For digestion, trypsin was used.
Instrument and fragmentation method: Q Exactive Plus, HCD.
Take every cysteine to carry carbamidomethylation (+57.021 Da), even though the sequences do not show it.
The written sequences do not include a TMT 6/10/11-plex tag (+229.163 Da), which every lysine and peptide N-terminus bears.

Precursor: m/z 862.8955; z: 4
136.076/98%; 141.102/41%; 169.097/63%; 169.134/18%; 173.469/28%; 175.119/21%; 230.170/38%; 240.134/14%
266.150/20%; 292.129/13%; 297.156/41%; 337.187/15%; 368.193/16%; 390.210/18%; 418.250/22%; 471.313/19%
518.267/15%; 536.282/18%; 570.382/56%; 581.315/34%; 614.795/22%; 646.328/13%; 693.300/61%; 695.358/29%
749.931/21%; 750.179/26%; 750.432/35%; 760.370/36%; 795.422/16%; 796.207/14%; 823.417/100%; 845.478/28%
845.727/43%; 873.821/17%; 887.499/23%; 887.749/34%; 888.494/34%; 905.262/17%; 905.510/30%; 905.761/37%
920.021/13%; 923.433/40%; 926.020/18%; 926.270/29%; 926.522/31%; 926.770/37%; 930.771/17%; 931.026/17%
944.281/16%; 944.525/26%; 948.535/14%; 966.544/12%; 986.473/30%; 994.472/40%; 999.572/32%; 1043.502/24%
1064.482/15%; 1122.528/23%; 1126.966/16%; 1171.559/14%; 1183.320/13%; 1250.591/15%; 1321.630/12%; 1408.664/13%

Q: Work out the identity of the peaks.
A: {"175.119": "y1+", "390.210": "y3+", "518.267": "y4+", "646.328": "y5+", "760.370": "y6+", "923.433": "y7+", "994.472": "y8+", "1122.528": "y9+", "1250.591": "y10+", "1321.630": "y11+", "1408.664": "y12+", "418.250": "b2+", "581.315": "b3+", "695.358": "b4+", "823.417": "b5+", "986.473": "b6+", "1043.502": "b7+", "1171.559": "b8+", "795.422": "a5+", "136.076": "imm. Y", "230.170": "whole tag"}

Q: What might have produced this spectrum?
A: TSYNQYGQGEAASYYQSAQQAYNQQSQR
Estimated confidence: 0.99
Lower-ranked matches: none found

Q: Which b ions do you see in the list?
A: b2, b3, b4, b5, b6, b7 and b8.

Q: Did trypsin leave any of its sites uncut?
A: Zero missed sites.

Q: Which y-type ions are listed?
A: y1, y3, y4, y5, y6, y7, y8, y9, y10, y11 and y12.